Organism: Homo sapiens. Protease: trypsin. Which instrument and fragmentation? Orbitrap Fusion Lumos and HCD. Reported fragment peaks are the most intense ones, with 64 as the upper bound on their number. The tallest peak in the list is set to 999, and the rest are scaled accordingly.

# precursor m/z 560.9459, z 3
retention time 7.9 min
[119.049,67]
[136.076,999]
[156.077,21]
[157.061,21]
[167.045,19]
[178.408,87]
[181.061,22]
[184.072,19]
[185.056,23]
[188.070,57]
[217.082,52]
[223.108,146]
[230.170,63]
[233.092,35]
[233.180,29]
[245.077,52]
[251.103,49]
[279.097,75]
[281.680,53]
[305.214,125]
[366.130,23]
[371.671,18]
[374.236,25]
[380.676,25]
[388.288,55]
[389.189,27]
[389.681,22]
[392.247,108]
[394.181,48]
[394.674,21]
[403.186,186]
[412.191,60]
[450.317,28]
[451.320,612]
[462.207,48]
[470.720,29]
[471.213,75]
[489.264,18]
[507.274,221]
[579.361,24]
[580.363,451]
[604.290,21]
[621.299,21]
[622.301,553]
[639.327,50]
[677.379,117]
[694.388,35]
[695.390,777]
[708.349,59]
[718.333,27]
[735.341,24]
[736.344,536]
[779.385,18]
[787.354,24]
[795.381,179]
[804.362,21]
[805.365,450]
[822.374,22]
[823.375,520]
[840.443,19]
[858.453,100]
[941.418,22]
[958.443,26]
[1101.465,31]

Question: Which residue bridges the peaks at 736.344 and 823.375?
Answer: The interval measures 87.031 and matches serine (S), residue mass 87.032.

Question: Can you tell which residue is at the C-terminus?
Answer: Lysine (K)

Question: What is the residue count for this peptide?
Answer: The peptide is 9 residues long.

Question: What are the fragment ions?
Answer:
y1 +K(+304.21): 451.320
y2 +E: 580.363
y3 +D: 695.390
y4 +Y: 858.453
b1 +(+304.21)-S: 392.247
b2 +D: 507.274
b3 +D: 622.301
b4 +N: 736.344
b5 +S: 823.375
b7 +YD: 1101.465
y2-18^2: 281.680
y3-18: 677.379
y4-18: 840.443
b2-18: 489.264
b3-18: 604.290
b4-18: 718.333
b5-18: 805.365
a4: 708.349
a5: 795.381
int DE-28: 217.082
int SY-28: 223.108
int SY-18: 233.092
int DE: 245.077
int SY: 251.103
int YD: 279.097
int SYD: 366.130
immonium Y: 136.076
tag ion: 305.214

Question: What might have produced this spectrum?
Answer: (+304.21)-SDDNSYDEK(+304.21)
Match confidence: confident, 99%
Could also be: none close

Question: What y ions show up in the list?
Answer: y1, y2, y3 and y4.

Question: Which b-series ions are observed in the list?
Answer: b1, b2, b3, b4, b5 and b7.